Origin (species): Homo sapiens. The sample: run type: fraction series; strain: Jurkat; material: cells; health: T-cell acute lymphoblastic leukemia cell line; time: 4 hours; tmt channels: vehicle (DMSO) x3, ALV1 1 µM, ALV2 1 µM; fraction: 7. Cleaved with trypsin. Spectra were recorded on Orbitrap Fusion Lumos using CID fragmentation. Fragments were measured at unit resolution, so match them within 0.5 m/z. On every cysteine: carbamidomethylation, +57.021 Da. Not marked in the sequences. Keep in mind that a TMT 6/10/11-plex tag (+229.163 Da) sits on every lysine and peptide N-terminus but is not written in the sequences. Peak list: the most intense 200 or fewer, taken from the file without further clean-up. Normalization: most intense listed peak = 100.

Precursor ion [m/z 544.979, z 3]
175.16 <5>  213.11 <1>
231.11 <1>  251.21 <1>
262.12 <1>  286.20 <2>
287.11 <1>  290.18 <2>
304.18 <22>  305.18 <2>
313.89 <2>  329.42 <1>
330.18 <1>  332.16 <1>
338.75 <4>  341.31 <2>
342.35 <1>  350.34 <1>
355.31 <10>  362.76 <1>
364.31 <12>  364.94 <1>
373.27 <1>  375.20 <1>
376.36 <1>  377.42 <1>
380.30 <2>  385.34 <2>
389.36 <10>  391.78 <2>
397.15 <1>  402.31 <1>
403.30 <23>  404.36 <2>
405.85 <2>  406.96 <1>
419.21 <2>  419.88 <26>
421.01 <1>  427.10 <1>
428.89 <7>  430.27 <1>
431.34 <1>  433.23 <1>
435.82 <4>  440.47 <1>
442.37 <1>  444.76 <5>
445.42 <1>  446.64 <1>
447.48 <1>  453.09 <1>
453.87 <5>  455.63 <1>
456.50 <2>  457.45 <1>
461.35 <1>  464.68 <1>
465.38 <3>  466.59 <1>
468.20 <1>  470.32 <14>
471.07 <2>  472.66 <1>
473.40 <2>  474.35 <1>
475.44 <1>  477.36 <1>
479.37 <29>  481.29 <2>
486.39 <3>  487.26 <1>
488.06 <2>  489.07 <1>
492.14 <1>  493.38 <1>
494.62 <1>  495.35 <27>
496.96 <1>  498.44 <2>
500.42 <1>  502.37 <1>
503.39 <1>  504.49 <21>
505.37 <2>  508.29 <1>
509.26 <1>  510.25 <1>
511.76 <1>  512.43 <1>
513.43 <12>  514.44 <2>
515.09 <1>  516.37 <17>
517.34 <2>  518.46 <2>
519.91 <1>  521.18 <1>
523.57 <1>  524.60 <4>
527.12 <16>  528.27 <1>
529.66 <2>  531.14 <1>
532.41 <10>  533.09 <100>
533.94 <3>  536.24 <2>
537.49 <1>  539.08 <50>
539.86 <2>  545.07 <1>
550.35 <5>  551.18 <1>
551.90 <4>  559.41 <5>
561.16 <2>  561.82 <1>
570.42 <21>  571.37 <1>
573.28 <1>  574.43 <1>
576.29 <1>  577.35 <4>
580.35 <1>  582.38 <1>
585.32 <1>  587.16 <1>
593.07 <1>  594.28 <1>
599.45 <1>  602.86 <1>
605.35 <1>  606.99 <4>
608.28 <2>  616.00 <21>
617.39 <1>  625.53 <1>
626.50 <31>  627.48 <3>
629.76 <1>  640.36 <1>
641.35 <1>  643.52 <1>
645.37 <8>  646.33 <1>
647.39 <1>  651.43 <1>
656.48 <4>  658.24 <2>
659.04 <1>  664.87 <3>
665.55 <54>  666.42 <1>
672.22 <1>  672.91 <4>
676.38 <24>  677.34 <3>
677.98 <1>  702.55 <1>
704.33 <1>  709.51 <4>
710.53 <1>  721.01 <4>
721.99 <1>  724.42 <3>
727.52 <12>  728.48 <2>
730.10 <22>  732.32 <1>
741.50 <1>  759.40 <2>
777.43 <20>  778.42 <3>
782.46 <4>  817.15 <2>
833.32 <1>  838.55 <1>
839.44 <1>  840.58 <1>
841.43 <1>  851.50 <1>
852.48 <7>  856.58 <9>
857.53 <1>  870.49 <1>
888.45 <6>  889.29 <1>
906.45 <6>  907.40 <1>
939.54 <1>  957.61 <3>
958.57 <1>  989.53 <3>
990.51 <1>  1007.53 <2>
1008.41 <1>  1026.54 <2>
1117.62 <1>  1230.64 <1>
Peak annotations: 175.16 -> y1, 304.18 -> y2, 403.30 -> y3, 516.37 -> y4, 676.38 -> y5, 338.75 -> y5^2, 777.43 -> y6, 389.36 -> y6^2, 906.45 -> y7, 453.87 -> y7^2, 504.49 -> y8^2, 513.43 -> b3, 626.50 -> b4, 727.52 -> b5, 364.31 -> b5^2, 856.58 -> b6, 428.89 -> b6^2, 957.61 -> b7, 479.37 -> b7^2, 559.41 -> b8^2, 616.00 -> b9^2, 665.55 -> b10^2, 730.10 -> b11^2, 286.20 -> y2-18, 888.45 -> y7-18, 444.76 -> y7-18^2, 989.53 -> y8-18, 709.51 -> b5-18, 419.88 -> b6-18^2, 470.32 -> b7-18^2, 550.35 -> b8-18^2, 606.99 -> b9-18^2, 656.48 -> b10-18^2, 721.01 -> b11-18^2, 495.35 -> b3-18 or y8-18^2, 539.08 -> precursor-18^3, 404.36 -> y3 13C, 514.44 -> b3 13C, 517.34 -> y4 13C, 627.48 -> b4 13C, 677.34 -> y5 13C, 710.53 -> b5-18 13C, 728.48 -> b5 13C, 778.42 -> y6 13C, 857.53 -> b6 13C, 889.29 -> y7-18 13C, 907.40 -> y7 13C, 958.57 -> b7 13C, 990.51 -> y8-18 13C
Call: VLALTETCLVER
Confidence: near certain
Modifications: only the fixed ones
Monoisotopic mass: 1631.9119 Da
Share of listed intensity explained: 62%
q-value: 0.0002
Protein match: DnaJ homolog subfamily C member 13 (DNAJC13, O75165)
Observed mass: 1631.915 Da
Residues whose order the peaks leave open: V1-A3